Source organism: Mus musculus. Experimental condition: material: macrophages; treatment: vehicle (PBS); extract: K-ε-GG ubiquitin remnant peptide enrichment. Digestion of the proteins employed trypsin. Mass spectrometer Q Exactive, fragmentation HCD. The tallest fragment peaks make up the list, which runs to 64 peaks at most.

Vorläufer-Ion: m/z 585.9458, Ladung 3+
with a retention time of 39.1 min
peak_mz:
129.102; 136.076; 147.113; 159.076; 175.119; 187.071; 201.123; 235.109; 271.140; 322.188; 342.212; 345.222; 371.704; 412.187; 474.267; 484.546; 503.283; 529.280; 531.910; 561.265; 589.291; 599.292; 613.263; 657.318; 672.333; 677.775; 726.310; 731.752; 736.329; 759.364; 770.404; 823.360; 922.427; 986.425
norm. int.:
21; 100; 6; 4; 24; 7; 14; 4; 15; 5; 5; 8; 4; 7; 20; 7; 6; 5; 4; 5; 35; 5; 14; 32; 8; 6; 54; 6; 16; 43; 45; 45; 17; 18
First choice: VK(gg)GEEIYSM(ox)DEGIR - firm, 99%
Mods: a diglycine remnant of ubiquitin on K2 and oxidation on M9; Monoisotopic mass: 1754.8145 Da; Precursor error: +0.6 ppm; Backbone bonds with an ion: 9 of 13; Neutral mass: 1754.816 Da; Order not fixed by the main ion series: V1-K2, G3-E5, G12-I13
Peak identities: 136.076: immonium Y; 726.310: b12-17^2; 770.404: b6; 823.360: y7; 759.364: y7-64; 589.291: y5; 657.318: b5; 175.119: y1; 474.267: y4; 986.425: y8; 922.427: y8-64; 736.329: y6; 672.333: y6-64; 345.222: y3; 412.187: y7^2; 187.071: internal-GE; 342.212: b2; 159.076: internal-GE-28